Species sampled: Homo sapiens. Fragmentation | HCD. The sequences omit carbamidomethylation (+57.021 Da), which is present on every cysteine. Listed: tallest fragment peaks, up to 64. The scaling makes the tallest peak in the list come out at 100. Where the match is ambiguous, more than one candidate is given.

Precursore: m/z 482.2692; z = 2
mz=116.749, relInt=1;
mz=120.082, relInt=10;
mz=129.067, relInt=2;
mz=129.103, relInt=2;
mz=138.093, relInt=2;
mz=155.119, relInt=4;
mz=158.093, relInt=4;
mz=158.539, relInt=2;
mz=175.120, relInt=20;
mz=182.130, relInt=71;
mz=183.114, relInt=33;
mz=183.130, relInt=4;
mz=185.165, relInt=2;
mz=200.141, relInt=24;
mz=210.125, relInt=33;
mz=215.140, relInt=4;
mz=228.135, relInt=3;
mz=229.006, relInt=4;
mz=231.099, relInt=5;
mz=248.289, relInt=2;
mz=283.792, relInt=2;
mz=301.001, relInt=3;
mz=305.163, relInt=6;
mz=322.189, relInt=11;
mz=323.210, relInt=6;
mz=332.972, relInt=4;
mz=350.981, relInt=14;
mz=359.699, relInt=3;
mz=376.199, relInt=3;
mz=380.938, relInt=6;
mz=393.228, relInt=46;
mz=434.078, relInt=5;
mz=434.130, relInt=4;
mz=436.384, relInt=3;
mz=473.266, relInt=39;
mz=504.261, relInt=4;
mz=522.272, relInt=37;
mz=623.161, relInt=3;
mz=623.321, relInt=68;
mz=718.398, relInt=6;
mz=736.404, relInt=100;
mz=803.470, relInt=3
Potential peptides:
- QVLTEAFR, 0.99
Modified residues: none
Elemental formula: C43H70N12O13
Precursor error: +5.5 ppm
Backbone bonds with an ion: 6 of 7
Neutral mass: 962.524 Da
Ion assignments: 736.404 = y6+, 623.321 = y5+, 393.228 = y3+, 473.266 = parent-H2O++, 522.272 = y4+, 210.125 = b2-H2O+, 200.141 = a2+, 175.120 = y1+, 322.189 = y2+, 120.082 = immonium F, 323.210 = b3-H2O+, 718.398 = y6-H2O+, 305.163 = y2-NH3+, 231.099 = int(TE), 215.140 = int(LT), 158.093 = y1-NH3+, 504.261 = y4-H2O+, 228.135 = b2+, 359.699 = y6-H2O++, 376.199 = y3-NH3+